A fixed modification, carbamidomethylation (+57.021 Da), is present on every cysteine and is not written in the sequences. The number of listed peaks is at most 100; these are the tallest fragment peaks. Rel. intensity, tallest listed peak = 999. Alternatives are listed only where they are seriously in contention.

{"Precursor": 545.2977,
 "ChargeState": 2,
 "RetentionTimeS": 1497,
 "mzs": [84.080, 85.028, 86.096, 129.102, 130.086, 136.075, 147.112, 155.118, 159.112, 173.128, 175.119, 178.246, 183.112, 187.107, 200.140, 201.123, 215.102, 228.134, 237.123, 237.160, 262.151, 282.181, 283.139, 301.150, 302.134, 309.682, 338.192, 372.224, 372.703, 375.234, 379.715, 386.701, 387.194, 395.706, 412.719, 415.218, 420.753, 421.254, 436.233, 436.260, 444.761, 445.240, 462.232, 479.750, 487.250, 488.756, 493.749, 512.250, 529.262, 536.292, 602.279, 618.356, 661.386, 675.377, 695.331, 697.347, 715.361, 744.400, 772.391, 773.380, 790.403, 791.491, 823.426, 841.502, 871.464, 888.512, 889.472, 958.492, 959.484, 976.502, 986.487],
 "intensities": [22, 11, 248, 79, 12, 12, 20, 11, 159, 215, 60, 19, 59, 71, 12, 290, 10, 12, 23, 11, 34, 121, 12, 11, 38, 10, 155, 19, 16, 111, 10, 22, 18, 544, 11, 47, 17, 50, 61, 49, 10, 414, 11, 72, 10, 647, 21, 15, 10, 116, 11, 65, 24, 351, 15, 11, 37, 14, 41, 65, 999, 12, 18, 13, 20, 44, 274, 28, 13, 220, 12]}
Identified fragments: y1 (175.119), y2 (262.151), y3 (375.234), y5 (618.356), y5(2+) (309.682), y6 (675.377), y6(2+) (338.192), y7 (790.403), y7(2+) (395.706), y8 (889.472), y8(2+) (445.240), y9 (976.502), y9(2+) (488.756), b2 (201.123), b4 (415.218), b7 (715.361), y7-H2O (772.391), y7-NH3 (773.380), y7-H2O(2+) (386.701), y7-NH3(2+) (387.194), y8-H2O (871.464), y8-H2O(2+) (436.233), y9-H2O (958.492), y9-NH3 (959.484), y9-H2O(2+) (479.750), b2-H2O (183.112), b3-H2O (282.181), b7-H2O (697.347), a2 (173.128), precursor-H2O(2+) (536.292), int(SV-CO) (159.112), int(SV) (187.107), int(VN(deam)) (215.102), int(N(deam)GK) (301.150), int(SVN(deam)) (302.134), K-NH3 immonium (84.080), L/I immonium (86.096)
First choice: ISVN(deam)GKDISR - near certain
Modifications: deamidation on N4
Formula: C45H80N14O17
Bonds covered: 8 of 9
Precursor neutral mass: 1088.581 Da

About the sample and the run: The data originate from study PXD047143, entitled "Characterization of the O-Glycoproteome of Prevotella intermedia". Sample from Prevotella intermedia ATCC 25611 = DSM 20706. Sample conditions: strain: ATCC 25611. Digestion was done with trypsin. Spectrometer: Orbitrap Fusion Lumos.